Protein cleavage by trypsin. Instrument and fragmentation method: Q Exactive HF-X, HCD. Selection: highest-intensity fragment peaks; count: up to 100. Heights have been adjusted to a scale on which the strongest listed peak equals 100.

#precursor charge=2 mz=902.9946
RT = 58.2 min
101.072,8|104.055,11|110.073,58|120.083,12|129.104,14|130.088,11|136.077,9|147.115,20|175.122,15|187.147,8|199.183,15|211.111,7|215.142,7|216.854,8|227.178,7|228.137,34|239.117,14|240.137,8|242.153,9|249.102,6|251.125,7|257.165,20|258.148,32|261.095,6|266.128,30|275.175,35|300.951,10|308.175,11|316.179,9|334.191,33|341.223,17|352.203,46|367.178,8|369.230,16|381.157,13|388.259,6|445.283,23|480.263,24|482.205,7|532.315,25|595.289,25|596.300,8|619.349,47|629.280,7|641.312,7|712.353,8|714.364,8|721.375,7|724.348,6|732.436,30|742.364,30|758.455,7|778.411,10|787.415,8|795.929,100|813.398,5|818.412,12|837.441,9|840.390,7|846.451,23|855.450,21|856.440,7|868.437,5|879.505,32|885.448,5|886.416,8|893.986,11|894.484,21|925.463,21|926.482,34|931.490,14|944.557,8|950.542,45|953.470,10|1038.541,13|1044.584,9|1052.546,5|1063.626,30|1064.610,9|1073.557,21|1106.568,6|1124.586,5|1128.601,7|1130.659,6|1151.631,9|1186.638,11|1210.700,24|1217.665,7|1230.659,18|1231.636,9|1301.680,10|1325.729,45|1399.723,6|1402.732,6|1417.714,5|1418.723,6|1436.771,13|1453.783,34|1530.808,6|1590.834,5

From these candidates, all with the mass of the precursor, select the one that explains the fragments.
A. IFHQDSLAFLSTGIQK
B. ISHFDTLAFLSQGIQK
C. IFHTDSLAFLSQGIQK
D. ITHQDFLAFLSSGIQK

ITHQDFLAFLSSGIQK, labeled D.

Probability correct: 0.99
Fragment annotation: imm. Q at 101.072; imm. H at 110.073; imm. F at 120.083; y(1)-H2O+ at 129.104; y(1)-NH3+ at 130.088; y(1)+ at 147.115; a(2)+ at 187.147; b(2)+ at 215.142; internal TH at 239.117; internal IQ at 242.153; y(2)-H2O+ at 257.165; y(2)-NH3+ at 258.148; internal HQ at 266.128; y(2)+ at 275.175; b(3)-H2O+ at 334.191; b(3)+ at 352.203; internal THQ at 367.178; internal HQD at 381.157; y(3)+ at 388.259; y(4)+ at 445.283; b(4)+ at 480.263; internal THQD at 482.205; y(5)+ at 532.315; b(5)+ at 595.289; y(6)+ at 619.349; a(6)+ at 714.364; b(6)-H2O+ at 724.348; y(7)+ at 732.436; b(6)+ at 742.364; y(14)-NH3++ at 787.415; y(14)++ at 795.929; b(7)-H2O+ at 837.441; y(15)++ at 846.451; b(7)+ at 855.450; y(8)+ at 879.505; p-H2O++ at 893.986; p-NH3++ at 894.484; b(8)+ at 926.482; y(9)+ at 950.542; y(10)+ at 1063.626; b(9)+ at 1073.557; b(10)+ at 1186.638; y(11)+ at 1210.700; y(12)+ at 1325.729; b(13)-H2O+ at 1399.723; b(13)+ at 1417.714; b(13)+ iso1 at 1418.723; y(13)-NH3+ at 1436.771; y(13)+ at 1453.783; b(14)+ at 1530.808; y(14)+ at 1590.834